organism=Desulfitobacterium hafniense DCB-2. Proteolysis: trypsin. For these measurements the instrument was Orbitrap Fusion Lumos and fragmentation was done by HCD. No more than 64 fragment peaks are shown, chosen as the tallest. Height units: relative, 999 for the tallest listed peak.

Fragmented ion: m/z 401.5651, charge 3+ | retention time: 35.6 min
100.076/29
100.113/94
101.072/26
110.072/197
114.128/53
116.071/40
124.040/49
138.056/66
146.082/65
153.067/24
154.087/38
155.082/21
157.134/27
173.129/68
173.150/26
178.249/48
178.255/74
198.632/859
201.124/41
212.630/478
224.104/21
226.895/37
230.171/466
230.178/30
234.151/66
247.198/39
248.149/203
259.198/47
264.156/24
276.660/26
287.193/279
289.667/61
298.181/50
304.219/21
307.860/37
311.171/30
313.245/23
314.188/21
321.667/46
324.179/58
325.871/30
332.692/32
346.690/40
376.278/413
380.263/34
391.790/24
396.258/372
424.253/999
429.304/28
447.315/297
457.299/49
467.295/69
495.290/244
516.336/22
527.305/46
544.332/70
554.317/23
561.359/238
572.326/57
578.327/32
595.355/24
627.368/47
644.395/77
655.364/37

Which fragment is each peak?
imm H 110.072; b2(2+) 212.630; tag ion 230.171; b3(2+) 248.149; a1 259.198; b1 287.193; b4(2+) 321.667; y1 376.278; a2 396.258; b2 424.253; y2-H2O 429.304; y2 447.315; a3 467.295; b3 495.290; y3-NH3 544.332; y3 561.359; b4-CH4SO 578.327; y4-CH4SO 644.395

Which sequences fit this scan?
(tmt)-GHAM(ox)NAK(tmt)
Assignment confidence: 0.99
Other possibilities: none close

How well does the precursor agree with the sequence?
Theory gives m/z 401.5621; the error is then +7.6 ppm.

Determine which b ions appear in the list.
b1, b2, b3 and b4.

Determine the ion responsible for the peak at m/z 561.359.
m/z 561.359 is due to y3, that is, the last 3 residues (NAK), charge 1+.

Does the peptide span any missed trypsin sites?
No.